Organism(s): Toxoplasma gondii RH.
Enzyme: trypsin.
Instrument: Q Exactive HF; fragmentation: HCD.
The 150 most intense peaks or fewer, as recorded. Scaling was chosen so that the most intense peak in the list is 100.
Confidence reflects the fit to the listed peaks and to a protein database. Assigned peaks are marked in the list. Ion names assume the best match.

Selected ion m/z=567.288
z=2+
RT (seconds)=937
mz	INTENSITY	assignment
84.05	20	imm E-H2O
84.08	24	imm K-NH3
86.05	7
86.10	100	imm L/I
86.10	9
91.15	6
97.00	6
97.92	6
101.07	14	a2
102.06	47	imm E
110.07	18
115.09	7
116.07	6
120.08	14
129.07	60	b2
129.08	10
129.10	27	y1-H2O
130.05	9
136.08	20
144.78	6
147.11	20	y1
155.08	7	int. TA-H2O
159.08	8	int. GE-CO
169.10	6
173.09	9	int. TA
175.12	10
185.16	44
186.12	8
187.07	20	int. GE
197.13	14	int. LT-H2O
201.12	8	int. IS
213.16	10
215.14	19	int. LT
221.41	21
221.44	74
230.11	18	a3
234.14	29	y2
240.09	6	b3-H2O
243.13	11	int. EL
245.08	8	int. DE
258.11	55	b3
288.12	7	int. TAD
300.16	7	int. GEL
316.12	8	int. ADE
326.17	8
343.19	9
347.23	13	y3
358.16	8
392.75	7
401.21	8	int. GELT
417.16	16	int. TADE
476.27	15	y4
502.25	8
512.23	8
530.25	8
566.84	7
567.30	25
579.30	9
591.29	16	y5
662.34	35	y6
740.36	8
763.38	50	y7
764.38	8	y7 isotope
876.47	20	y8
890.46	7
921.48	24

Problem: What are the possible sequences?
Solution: {"AGELTADEISK": "99%"}

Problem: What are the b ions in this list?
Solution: b2 and b3.